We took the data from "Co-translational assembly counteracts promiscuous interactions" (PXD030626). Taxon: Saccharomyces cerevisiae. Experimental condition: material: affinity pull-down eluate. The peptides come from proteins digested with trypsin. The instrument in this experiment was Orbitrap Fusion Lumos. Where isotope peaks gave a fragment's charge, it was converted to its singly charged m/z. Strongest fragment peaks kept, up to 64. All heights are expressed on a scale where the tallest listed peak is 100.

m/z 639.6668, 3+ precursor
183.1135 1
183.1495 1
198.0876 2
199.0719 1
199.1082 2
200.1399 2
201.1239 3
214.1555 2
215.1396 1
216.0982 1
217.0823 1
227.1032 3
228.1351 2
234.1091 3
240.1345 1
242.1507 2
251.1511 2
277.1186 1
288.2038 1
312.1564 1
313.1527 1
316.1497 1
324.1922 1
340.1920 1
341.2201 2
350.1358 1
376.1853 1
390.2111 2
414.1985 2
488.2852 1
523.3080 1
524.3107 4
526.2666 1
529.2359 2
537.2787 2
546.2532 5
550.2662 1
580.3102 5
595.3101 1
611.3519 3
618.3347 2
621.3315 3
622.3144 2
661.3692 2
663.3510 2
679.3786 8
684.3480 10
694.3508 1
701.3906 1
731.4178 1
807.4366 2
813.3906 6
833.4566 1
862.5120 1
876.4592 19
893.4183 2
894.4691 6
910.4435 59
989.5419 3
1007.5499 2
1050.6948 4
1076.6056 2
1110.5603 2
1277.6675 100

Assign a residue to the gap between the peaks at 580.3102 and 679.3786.
Between the peaks lies a gap of 99.0684, matching valine (V), for which the residue mass is 99.0684.

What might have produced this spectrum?
1) IHSIEVQSLPEFFTNR | 99%

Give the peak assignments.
{"int. SI-H2O": 183.1135, "int. QS-H2O": 198.0876, "int. PE-CO": 199.1082, "int. VQ-CO": 200.1399, "int. SI": 201.1239, "int. QS": 216.0982, "int. PE": 227.1032, "int. VQ": 228.1351, "b2": 251.1511, "int. EF": 277.1186, "b6++": 340.1920, "y3": 390.2111, "y4": 537.2787, "b5": 580.3102, "b6-H2O": 661.3692, "b6": 679.3786, "y5": 684.3480, "b7": 807.4366, "y6": 813.3906, "b8-H2O": 876.4592, "y7-NH3": 893.4183, "b8": 894.4691, "y7": 910.4435, "b9-H2O": 989.5419, "b9": 1007.5499, "y9": 1110.5603}

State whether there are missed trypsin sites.
No site was missed.

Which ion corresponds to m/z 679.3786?
What appears at m/z 679.3786 is b6, namely the first 6 residues (IHSIEV), charge 1+.